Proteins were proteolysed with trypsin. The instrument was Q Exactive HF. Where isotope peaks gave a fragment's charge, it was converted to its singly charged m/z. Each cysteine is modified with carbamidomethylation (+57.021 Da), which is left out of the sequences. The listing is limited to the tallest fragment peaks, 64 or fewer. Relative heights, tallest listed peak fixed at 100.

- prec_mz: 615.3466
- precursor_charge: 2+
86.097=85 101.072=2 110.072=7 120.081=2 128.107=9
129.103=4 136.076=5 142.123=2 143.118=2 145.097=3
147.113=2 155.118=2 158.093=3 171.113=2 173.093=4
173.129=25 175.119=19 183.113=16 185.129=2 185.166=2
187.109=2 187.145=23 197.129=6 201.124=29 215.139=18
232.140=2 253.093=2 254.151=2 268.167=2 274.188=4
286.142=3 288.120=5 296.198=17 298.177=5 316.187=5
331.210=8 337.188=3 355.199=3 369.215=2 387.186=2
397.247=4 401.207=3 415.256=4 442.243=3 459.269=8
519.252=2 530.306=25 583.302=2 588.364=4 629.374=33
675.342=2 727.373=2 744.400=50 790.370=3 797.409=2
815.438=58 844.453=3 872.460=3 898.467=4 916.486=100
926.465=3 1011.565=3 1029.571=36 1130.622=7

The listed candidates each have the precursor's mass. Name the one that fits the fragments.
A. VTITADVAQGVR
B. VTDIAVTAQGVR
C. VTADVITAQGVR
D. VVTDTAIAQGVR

Choose A, VTITADVAQGVR.

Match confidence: 99%
Marked peaks:
m/z 86.10: Imm-L/I
m/z 101.07: Imm-Q
m/z 143.12: internal-VA-CO
m/z 145.10: internal-TA-CO
m/z 158.09: y1-NH3
m/z 171.11: internal-VA
m/z 173.09: internal-TA
m/z 173.13: a2
m/z 175.12: y1
m/z 183.11: b2-H2O
m/z 187.15: internal-TI-CO
m/z 197.13: internal-TI-H2O
m/z 201.12: b2
m/z 215.14: internal-TI
m/z 274.19: y2
m/z 286.14: internal-ADV
m/z 288.12: internal-TAD
m/z 296.20: b3-H2O
m/z 298.18: internal-TIT-H2O
m/z 316.19: internal-TIT
m/z 331.21: y3
m/z 387.19: internal-TADV
m/z 397.25: b4-H2O
m/z 401.21: internal-ITAD
m/z 415.26: b4
m/z 442.24: y4-NH3
m/z 459.27: y4
m/z 530.31: y5
m/z 629.37: y6
m/z 727.37: y7-NH3
m/z 744.40: y7
m/z 815.44: y8
m/z 916.49: y9
m/z 1011.57: y10-H2O
m/z 1029.57: y10
m/z 1130.62: y11